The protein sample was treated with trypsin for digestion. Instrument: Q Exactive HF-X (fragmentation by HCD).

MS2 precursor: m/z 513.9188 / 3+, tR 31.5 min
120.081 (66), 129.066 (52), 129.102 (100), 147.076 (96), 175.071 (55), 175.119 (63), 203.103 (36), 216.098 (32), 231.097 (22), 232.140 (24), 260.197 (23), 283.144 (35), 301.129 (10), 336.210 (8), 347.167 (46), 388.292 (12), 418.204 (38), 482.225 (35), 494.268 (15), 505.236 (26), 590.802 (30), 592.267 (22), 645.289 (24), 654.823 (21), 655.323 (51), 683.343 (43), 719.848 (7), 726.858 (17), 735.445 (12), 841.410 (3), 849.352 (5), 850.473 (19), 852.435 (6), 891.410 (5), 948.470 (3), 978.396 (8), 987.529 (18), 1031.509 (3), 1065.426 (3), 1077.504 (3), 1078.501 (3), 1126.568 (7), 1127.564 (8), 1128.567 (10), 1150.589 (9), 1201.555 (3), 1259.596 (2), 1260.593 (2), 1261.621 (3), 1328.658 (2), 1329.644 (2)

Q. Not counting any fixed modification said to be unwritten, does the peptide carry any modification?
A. No, none to report.

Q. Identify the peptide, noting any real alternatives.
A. SSSQYHDFAEKLK [99%]

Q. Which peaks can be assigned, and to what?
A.
- 120.081: immonium F
- 129.102: y1-H2O
- 147.076: a2
- 175.071: b2
- 260.197: y2
- 388.292: y3
- 494.268: y8++
- 683.343: y11++
- 726.858: y12++
- 735.445: y6
- 850.473: y7
- 987.529: y8
- 1150.589: y9
- 1261.621: y10-NH3

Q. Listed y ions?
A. y2, y3, y6, y7, y8, y9, y11 and y12.